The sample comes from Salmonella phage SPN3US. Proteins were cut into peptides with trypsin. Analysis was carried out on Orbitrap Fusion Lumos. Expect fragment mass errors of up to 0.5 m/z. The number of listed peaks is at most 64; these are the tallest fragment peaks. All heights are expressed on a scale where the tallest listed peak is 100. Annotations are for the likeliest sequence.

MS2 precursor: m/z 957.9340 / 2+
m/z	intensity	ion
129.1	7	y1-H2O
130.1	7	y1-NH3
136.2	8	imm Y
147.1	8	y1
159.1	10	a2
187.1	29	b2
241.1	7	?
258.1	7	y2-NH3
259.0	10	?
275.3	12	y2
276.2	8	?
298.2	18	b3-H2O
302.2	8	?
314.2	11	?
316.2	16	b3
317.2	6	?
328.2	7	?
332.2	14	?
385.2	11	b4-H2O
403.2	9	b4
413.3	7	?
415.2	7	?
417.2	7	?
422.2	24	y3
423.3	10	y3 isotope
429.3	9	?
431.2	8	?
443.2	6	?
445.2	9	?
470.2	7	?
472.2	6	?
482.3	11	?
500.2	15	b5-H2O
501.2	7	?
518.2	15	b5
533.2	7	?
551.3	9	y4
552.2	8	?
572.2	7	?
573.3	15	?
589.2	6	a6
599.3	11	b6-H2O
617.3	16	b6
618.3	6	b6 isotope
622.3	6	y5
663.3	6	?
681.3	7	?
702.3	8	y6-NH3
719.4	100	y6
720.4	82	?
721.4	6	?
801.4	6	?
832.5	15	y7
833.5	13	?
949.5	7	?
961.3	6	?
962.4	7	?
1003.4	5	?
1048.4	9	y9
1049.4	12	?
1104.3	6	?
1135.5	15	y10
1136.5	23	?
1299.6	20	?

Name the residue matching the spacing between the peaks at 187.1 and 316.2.
Difference 129.1, in line with glutamate (E) (residue mass 129.0).

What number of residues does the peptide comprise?
A total of 17 residues.

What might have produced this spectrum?
GEESDVYSSEIPAEFQK
Reliability: high, 99%

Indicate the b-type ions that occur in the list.
b2, b3, b4, b5 and b6.

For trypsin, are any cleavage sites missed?
Zero missed sites.